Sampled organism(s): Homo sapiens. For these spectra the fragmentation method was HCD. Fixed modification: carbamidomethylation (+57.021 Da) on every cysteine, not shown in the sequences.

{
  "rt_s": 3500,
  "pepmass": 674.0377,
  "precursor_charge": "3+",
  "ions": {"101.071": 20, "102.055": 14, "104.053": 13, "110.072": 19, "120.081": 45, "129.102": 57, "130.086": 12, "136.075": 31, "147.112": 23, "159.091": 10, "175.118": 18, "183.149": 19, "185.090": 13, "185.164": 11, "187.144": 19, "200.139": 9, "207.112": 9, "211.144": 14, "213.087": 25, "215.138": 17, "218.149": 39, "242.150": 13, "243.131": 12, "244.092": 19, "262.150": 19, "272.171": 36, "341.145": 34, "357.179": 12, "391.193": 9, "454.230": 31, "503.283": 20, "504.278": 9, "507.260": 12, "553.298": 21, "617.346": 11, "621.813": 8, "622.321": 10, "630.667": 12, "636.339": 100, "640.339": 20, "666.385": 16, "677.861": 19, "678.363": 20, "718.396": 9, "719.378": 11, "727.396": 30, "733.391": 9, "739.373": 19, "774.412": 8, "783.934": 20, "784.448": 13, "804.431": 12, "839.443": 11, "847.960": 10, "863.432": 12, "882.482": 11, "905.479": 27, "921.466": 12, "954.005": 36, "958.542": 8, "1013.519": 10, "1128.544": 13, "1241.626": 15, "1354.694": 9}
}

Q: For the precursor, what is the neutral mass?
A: 2019.091 Da [(m/z − 1.00728) × 3].

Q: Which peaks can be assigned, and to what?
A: 882.482 y8 | 1013.519 y9 +M | 507.260 y9++ | 1128.544 y10 +D | 1241.626 y11 +L | 1354.694 y12 +I | 677.861 y12++ | 727.396 y13++ +V | 783.934 y14++ +L | 847.960 y15++ +Q | 905.479 y16++ +D | 954.005 y17++ +P | 636.339 y17+++ | 211.144 b2 +IP | 454.230 b4 +DQ | 666.385 b6 +LV | 718.396 y13-H2O++ | 839.443 y15-NH3++ | 183.149 a2 | 341.145 internal PDQ | 357.179 internal DQL | 553.298 internal PDQLV | 101.071 Imm-Q | 102.055 Imm-E | 104.053 Imm-M | 110.072 Imm-H | 678.363 y12++ M+1

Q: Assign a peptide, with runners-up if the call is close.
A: IPDQLVILDMKHGVEAKN
Conf.: almost certain, 99%